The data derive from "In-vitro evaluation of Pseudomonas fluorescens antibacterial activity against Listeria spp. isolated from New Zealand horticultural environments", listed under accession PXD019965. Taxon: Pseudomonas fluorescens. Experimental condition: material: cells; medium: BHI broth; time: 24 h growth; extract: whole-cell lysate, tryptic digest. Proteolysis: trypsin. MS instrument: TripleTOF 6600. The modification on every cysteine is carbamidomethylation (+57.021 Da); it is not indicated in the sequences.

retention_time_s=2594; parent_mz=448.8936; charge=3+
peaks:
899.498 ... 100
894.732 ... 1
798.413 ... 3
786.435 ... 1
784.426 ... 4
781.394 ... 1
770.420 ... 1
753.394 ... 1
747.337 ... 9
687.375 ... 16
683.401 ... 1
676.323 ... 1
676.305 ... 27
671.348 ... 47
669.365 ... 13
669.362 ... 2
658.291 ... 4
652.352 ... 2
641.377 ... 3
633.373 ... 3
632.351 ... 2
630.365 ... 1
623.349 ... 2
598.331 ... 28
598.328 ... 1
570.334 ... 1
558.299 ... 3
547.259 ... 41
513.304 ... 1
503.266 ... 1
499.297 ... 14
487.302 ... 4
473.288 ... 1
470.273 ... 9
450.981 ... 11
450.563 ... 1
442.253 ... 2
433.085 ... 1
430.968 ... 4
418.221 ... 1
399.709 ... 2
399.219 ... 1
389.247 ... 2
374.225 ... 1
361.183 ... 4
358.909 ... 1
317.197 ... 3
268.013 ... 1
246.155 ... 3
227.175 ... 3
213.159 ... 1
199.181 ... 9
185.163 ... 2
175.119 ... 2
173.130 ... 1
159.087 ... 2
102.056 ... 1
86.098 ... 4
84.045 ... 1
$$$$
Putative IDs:
1) RLAEQAEWDAR (confidence 99%)
Modifications: none; Formula: C57H89N19O19; Calculated monoisotopic mass: 1343.6582 Da; Precursor mass error: +0.6 ppm; Cleavages seen: 7 of 10; Neutral mass: 1343.659 Da; Residues the ladder does not order: R1-E4
Fragment ions: 175.119 y1, 246.155 y2, 361.183 y3, 547.259 y4, 676.305 y5, 747.337 y6, 470.273 b4, 598.331 b5, 669.365 b6, 798.413 b7, 399.709 b7²⁺, 658.291 y5-H2O, 570.334 a5, 641.377 a6, 770.420 a7, 84.045 immonium E-H2O, 86.098 immonium L/I, 102.056 immonium E